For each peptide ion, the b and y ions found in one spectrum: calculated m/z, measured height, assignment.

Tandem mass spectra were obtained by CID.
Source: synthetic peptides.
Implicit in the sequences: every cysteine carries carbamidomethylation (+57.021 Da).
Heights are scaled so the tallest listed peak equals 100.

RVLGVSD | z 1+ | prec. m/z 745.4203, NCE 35
[
- 612.3828 ... 100% (b6)
- 525.3508 ... 19% (b5)
- 369.2609 ... 12% (b3)
- 426.2823 ... 9% (b4)
- 256.1768 ... 8% (b2)
- 589.3192 ... 5% (y6)
- 490.2508 ... 4% (y5)
- 377.1667 ... 2% (y4)
- 221.0768 ... 1% (y2)
]

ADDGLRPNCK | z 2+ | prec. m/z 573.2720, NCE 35
[
- 480.2400 ... 100% (y8^2)
- 422.7265 ... 81% (y7^2)
- 518.2391 ... 50% (y4)
- 537.7535 ... 34% (y9^2)
- 628.3049 ... 26% (b6)
- 500.2193 ... 14% (b9^2)
- 674.3403 ... 11% (y5)
- 999.4313 ... 7% (b9)
- 839.4006 ... 6% (b8)
- 307.1435 ... 4% (y2)
- 844.4458 ... 4% (y7)
- 959.4727 ... 4% (y8)
- 787.4243 ... 3% (y6)
- 187.0713 ... 2% (b2)
- 302.0983 ... 2% (b3)
- 359.1198 ... 2% (b4)
- 394.2158 ... 2% (y6^2)
- 725.3577 ... 2% (b7)
- 421.1864 ... 1% (y3)
]

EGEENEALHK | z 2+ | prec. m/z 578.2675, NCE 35
[
- 513.7462 ... 100% (y9^2)
- 468.2929 ... 5% (y4)
- 505.2147 ... 5% (b9^2)
- 711.3784 ... 5% (y6)
- 840.4210 ... 5% (y7)
- 284.1717 ... 4% (y2)
- 420.7141 ... 3% (y7^2)
- 485.2354 ... 3% (y8^2)
- 597.3355 ... 3% (y5)
- 1009.4221 ... 3% (b9)
- 397.2558 ... 2% (y3)
- 187.0713 ... 1% (b2)
- 316.1139 ... 1% (b3)
- 445.1565 ... 1% (b4)
- 872.3632 ... 1% (b8)
- 969.4636 ... 1% (y8)
]

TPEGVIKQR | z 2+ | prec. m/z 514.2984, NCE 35
[
- 463.7745 ... 100% (y8^2)
- 700.4464 ... 52% (y6)
- 544.3566 ... 44% (y4)
- 415.2481 ... 31% (y7^2)
- 431.2725 ... 25% (y3)
- 484.2402 ... 25% (b5)
- 829.4890 ... 21% (y7)
- 350.7269 ... 15% (y6^2)
- 303.1775 ... 14% (y2)
- 175.1190 ... 10% (y1)
- 199.1077 ... 10% (b2)
- 328.1503 ... 10% (b3)
- 643.4250 ... 9% (y5)
- 597.3243 ... 7% (b6)
- 272.6819 ... 6% (y4^2)
- 385.1718 ... 6% (b4)
- 853.4778 ... 5% (b8)
- 725.4192 ... 4% (b7)
- 322.2161 ... 2% (y5^2)
- 427.2425 ... 2% (b8^2)
- 926.5418 ... 1% (y8)
]

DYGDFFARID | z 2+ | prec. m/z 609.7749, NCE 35
[
- 543.2562 ... 100% (b9^2)
- 972.4210 ... 55% (b8)
- 940.4523 ... 54% (y8)
- 621.3355 ... 49% (y5)
- 486.7141 ... 41% (b8^2)
- 598.2144 ... 40% (b5)
- 474.2671 ... 37% (y4)
- 768.4039 ... 31% (y6)
- 403.2299 ... 29% (y3)
- 552.2615 ... 27% (y9^2)
- 745.2828 ... 24% (b6)
- 816.3199 ... 23% (b7)
- 451.1460 ... 22% (b4)
- 247.1288 ... 14% (y2)
- 279.0975 ... 13% (b2)
- 883.4308 ... 11% (y7)
- 470.7298 ... 8% (y8^2)
- 1085.5051 ... 8% (b9)
- 336.1190 ... 6% (b3)
- 384.7056 ... 3% (y6^2)
- 442.2191 ... 3% (y7^2)
- 311.1714 ... 1% (y5^2)
]

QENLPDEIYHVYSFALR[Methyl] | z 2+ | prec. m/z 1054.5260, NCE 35
[
- 1169.6102 ... 100% (y9)
- 1623.8165 ... 83% (y13)
- 812.4119 ... 79% (y13^2)
- 869.4880 ... 74% (y7)
- 1006.5469 ... 71% (y8)
- 770.4196 ... 69% (y6)
- 925.9754 ... 49% (y15^2)
- 990.4967 ... 45% (y16^2)
- 607.3562 ... 42% (y5)
- 1411.7368 ... 35% (y11)
- 1282.6942 ... 29% (y10)
- 706.3721 ... 27% (y11^2)
- 1338.6324 ... 25% (b11)
- 960.4623 ... 22% (b16^2)
- 826.3577 ... 20% (b7)
- 939.4418 ... 15% (b8)
- 1526.7638 ... 13% (y12)
- 641.8508 ... 10% (y10^2)
- 1501.6958 ... 10% (b12)
- 1736.9006 ... 10% (y14)
- 1919.9174 ... 10% (b16)
- 697.3151 ... 9% (b6)
- 373.2558 ... 8% (y3)
- 485.2354 ... 8% (b4)
- 582.2882 ... 8% (b5)
- 1102.5051 ... 8% (b9)
- 794.8676 ... 6% (b13^2)
- 903.9203 ... 6% (b15^2)
- 520.3242 ... 5% (y4)
- 763.8856 ... 4% (y12^2)
- 669.8199 ... 3% (b11^2)
- 751.3515 ... 3% (b12^2)
- 372.1514 ... 2% (b3)
- 620.2856 ... 2% (b10^2)
- 1850.9436 ... 2% (y15)
- 585.3087 ... 1% (y9^2)
]

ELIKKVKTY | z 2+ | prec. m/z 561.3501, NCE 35
[
- 411.2238 ... 100% (y3)
- 440.2867 ... 100% (y7^2)
- 420.2893 ... 85% (b7^2)
- 496.8288 ... 85% (y8^2)
- 470.8131 ... 77% (b8^2)
- 766.4822 ... 77% (y6)
- 283.1288 ... 69% (y2)
- 638.3872 ... 69% (y5)
- 510.2922 ... 38% (y4)
- 839.5713 ... 38% (b7)
- 879.5662 ... 38% (y7)
- 243.1339 ... 31% (b2)
- 484.3130 ... 31% (b4)
- 711.4763 ... 31% (b6)
- 356.2180 ... 23% (b3)
- 383.7447 ... 23% (y6^2)
- 612.4079 ... 23% (b5)
- 242.6601 ... 15% (b4^2)
- 182.0812 ... 8% (y1)
]

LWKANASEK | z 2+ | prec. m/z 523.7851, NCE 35
[
- 747.3995 ... 100% (y7)
- 619.3046 ... 56% (y6)
- 467.2431 ... 34% (y8^2)
- 300.1707 ... 31% (b2)
- 374.2034 ... 22% (y7^2)
- 548.2675 ... 10% (y5)
- 900.4574 ... 10% (b8)
- 499.3027 ... 6% (b4)
- 342.6950 ... 3% (b6^2)
- 363.1874 ... 3% (y3)
- 428.2656 ... 3% (b3)
- 434.2245 ... 3% (y4)
- 450.7323 ... 2% (b8^2)
- 613.3456 ... 2% (b5)
- 684.3828 ... 2% (b6)
- 771.4148 ... 2% (b7)
- 933.4789 ... 2% (y8)
- 276.1554 ... 1% (y2)
- 386.2110 ... 1% (b7^2)
]

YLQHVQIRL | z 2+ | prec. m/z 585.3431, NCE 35
[
- 529.3456 ... 100% (y4)
- 765.4730 ... 81% (y6)
- 628.4141 ... 45% (y5)
- 519.7958 ... 39% (b8^2)
- 893.5316 ... 31% (y7)
- 641.3406 ... 27% (b5)
- 447.2694 ... 19% (y7^2)
- 503.8115 ... 19% (y8^2)
- 288.2030 ... 16% (y2)
- 401.2871 ... 16% (y3)
- 542.2722 ... 14% (b4)
- 383.2401 ... 12% (y6^2)
- 277.1547 ... 11% (b2)
- 769.3992 ... 10% (b6)
- 882.4832 ... 10% (b7)
- 405.2133 ... 9% (b3)
- 271.6397 ... 3% (b4^2)
]

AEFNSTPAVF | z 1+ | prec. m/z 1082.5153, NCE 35
[
- 917.4363 ... 100% (b9)
- 433.2445 ... 90% (y4)
- 882.4356 ... 36% (y8)
- 650.2780 ... 25% (b6)
- 818.3679 ... 14% (b8)
- 534.2922 ... 11% (y5)
- 621.3243 ... 8% (y6)
- 462.1983 ... 6% (b4)
- 735.3672 ... 4% (y7)
- 747.3308 ... 2% (b7)
- 348.1554 ... 1% (b3)
- 549.2303 ... 1% (b5)
]

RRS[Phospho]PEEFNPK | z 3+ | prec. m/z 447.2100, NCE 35
[
- 430.7111 ... 100% (y7^2)
- 382.1847 ... 55% (y6^2)
- 240.6076 ... 45% (b3^2)
- 548.7322 ... 41% (b8^2)
- 860.4149 ... 30% (y7)
- 418.1765 ... 18% (b6^2)
- 634.3195 ... 18% (y5)
- 353.6552 ... 16% (b5^2)
- 244.1656 ... 13% (y2)
- 505.2769 ... 12% (y4)
- 480.2079 ... 8% (b3)
- 491.7108 ... 8% (b7^2)
- 157.1084 ... 7% (b2^2)
- 253.1421 ... 5% (y4^2)
- 763.3621 ... 5% (y6)
- 597.2586 ... 4% (b9^2)
- 592.2608 ... 3% (y9^2)
- 313.2095 ... 2% (b2)
- 358.2085 ... 2% (y3)
- 147.1128 ... 1% (y1)
]

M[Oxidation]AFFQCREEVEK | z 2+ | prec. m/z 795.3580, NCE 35
[
- 1314.5605 ... 100% (b10)
- 686.3217 ... 96% (y10^2)
- 1215.4922 ... 72% (b9)
- 1443.6031 ... 67% (b11)
- 1224.5677 ... 57% (y9)
- 949.4407 ... 51% (y7)
- 375.2238 ... 48% (y3)
- 722.3052 ... 48% (b11^2)
- 366.1482 ... 45% (b3)
- 504.2664 ... 38% (y4)
- 1077.4994 ... 37% (y8)
- 1086.4496 ... 36% (b8)
- 276.1554 ... 31% (y2)
- 657.7839 ... 31% (b10^2)
- 608.2497 ... 29% (b9^2)
- 612.7875 ... 18% (y9^2)
- 633.3090 ... 15% (y5)
- 1371.6361 ... 15% (y10)
- 641.2752 ... 13% (b5)
- 721.8403 ... 12% (y11^2)
- 789.4101 ... 12% (y6)
- 513.2166 ... 10% (b4)
- 957.4070 ... 10% (b7)
- 539.2533 ... 7% (y8^2)
- 543.7284 ... 7% (b8^2)
- 479.2071 ... 5% (b7^2)
- 395.2087 ... 3% (y6^2)
- 475.2240 ... 3% (y7^2)
- 801.3058 ... 2% (b6)
- 1442.6732 ... 2% (y11)
]